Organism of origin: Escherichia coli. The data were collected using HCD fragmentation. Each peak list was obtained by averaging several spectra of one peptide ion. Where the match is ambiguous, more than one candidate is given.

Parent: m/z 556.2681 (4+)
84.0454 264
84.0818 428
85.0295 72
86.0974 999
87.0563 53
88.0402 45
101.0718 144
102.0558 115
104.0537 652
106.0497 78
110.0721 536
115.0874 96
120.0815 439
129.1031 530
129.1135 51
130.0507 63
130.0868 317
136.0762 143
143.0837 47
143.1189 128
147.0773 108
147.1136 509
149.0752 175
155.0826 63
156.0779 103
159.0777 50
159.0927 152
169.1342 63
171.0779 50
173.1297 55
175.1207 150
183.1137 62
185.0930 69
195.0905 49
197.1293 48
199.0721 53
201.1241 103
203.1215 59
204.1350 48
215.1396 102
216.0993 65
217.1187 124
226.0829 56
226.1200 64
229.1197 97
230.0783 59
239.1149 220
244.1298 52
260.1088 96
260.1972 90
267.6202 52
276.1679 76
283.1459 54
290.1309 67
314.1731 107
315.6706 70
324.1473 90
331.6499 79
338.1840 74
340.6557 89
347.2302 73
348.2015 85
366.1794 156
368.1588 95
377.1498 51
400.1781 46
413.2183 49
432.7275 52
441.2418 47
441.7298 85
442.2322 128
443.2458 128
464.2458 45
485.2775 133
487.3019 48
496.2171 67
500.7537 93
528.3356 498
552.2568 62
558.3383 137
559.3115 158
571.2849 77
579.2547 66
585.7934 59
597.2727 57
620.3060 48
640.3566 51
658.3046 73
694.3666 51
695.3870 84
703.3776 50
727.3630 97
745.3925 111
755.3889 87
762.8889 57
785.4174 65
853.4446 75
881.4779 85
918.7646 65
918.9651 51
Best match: THEQTTAAERQTTFNDMIK - 0.99
Mods: none | Elemental formula: C92H148N28O34S | Explained intensity: 49% | Protein's organism: Escherichia coli
Fragment assignments: 147.1136 -> y1; 260.1972 -> y2; 620.3060 -> y5; 727.3630 -> y12 2+; 762.8889 -> y13 2+; 239.1149 -> b2; 368.1588 -> b3; 496.2171 -> b4; 129.1031 -> y1-H2O; 130.0868 -> y1-NH3; 579.2547 -> b5-H2O; 290.1309 -> b5-H2O 2+; 340.6557 -> b6-H2O 2+; 226.1200 -> int(TAA-H2O); 244.1298 -> int(TAA); 377.1498 -> int(FND); 84.0454 -> E-H2O immonium; 84.0818 -> K-NH3 immonium; 86.0974 -> L/I immonium; 87.0563 -> N immonium; 88.0402 -> D immonium; 101.0718 -> Q immonium; 102.0558 -> E immonium; 104.0537 -> M immonium; 110.0721 -> H immonium; 120.0815 -> F immonium; 129.1135 -> R immonium